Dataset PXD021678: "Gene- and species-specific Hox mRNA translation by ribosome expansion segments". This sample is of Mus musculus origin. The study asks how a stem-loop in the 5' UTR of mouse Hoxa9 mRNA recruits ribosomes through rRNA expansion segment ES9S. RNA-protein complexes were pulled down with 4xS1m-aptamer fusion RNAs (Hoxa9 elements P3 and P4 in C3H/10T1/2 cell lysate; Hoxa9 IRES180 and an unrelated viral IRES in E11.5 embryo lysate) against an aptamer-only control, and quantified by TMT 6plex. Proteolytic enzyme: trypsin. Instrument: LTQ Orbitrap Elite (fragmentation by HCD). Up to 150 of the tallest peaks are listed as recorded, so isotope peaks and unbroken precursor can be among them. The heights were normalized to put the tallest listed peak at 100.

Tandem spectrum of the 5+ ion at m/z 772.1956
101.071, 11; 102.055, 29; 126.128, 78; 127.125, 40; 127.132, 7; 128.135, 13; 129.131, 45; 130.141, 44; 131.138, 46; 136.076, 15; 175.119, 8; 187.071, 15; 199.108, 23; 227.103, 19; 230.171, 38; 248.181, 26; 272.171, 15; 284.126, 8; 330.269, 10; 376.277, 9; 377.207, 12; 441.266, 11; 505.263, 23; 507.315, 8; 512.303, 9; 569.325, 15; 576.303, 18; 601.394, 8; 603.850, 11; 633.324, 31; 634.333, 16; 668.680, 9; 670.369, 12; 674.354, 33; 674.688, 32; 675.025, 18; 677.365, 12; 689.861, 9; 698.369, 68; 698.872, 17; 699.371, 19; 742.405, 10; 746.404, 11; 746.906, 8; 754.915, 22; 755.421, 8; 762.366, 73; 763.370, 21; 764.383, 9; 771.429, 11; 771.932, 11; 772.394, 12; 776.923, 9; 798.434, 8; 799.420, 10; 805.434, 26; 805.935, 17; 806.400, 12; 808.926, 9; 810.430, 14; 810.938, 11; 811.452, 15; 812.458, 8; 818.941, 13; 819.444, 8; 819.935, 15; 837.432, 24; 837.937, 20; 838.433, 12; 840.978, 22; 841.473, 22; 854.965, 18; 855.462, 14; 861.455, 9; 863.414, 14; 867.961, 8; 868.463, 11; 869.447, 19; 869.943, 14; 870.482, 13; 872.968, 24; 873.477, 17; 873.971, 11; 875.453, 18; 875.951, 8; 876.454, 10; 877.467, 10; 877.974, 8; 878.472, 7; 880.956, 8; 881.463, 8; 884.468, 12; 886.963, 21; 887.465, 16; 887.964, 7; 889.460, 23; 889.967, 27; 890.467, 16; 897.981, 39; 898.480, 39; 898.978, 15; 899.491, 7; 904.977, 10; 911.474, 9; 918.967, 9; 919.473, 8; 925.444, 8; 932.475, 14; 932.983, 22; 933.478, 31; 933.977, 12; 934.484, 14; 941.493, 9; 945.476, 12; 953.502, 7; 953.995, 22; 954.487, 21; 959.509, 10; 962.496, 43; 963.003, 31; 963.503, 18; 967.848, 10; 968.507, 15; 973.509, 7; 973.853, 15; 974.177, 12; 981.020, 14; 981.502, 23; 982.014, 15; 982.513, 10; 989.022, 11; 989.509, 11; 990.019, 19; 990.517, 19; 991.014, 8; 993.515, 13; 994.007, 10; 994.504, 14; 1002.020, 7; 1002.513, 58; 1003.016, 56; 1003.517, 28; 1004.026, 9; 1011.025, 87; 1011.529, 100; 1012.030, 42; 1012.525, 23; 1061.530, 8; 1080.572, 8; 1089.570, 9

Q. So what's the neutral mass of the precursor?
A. 3855.942 Da, where the mass equals 5 times (m/z − 1.00728).

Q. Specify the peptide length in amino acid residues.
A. 30 residues long.

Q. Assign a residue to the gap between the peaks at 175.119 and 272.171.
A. The distance between the peaks is 97.052, which fits the residue mass of proline (P), 97.053.

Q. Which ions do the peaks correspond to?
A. 1011.529 y17++ M+1; 1011.025 y17++; 126.128 reporter; 762.366 b5+; 698.369 y11++; 1002.513 y17-NH3++; 1003.016 y17-NH3++ M+1; 131.138 reporter; 129.131 reporter; 130.141 reporter; 962.496 y16++; 1012.030 y17++ M+2; 127.125 reporter; 898.480 y15++ M+1; 897.981 y15++; 230.171 cleaved tag; 674.354 y17+++; 674.688 y17+++ M+1; 963.003 y16++ M+1; 633.324 b4+; 933.478 b22+++; 102.055 immonium E; 1003.517 y17-NH3++ M+2; 889.967 y15-NH3++ M+1; 199.108 int(PT); 1012.525 y17++ M+3; 505.263 b2+; 889.460 y15-NH3++; 754.915 y12++; 953.995 y16-NH3++; 763.370 b5+ M+1; 227.103 int(PE); 699.371 y11++ M+2; 675.025 y17+++ M+2; 875.453 b6+; 576.303 b3+; 963.503 y16++ M+2; 698.872 y11++ M+1; 634.333 b4+ M+1; 890.467 y15-NH3++ M+2; 898.978 y15++ M+2; 187.071 int(GE); 272.171 y2+; 136.076 immonium Y; 569.325 b4-CH4SO+; 811.452 b6-CH4SO+; 932.475 b7+; 810.430 y13-NH3++; 128.135 reporter; 818.941 y13++; 377.207 b1+; 746.404 y12-NH3++; 441.266 b2-CH4SO+; 810.938 y13-NH3++ M+1; 101.071 immonium Q; 876.454 b6+ M+1; 1004.026 y17-NH3++ M+3; 689.861 y11-NH3++; 512.303 b3-CH4SO+; 918.967 b13++; 819.444 y13++ M+1; 284.126 int(PEG); 746.906 y12-NH3++ M+1; 812.458 b6-CH4SO+ M+1; 755.421 y12++ M+1; 1080.572 y19-NH3++; 1061.530 b8+; 919.473 b13++ M+1; 175.119 y1+; 127.132 reporter; 1002.020 y17-H2O++; 953.502 y16-H2O++

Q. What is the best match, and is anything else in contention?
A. (tmt)-M(ox)QAGEIGEM(ox)K(tmt)DGVPEGTQLQAHRNPTYRPR
Probability correct: 99%

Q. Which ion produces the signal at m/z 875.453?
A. The annotation at m/z 875.453 is b6+, which stands for the first 6 residues (MQAGEI), charge 1+.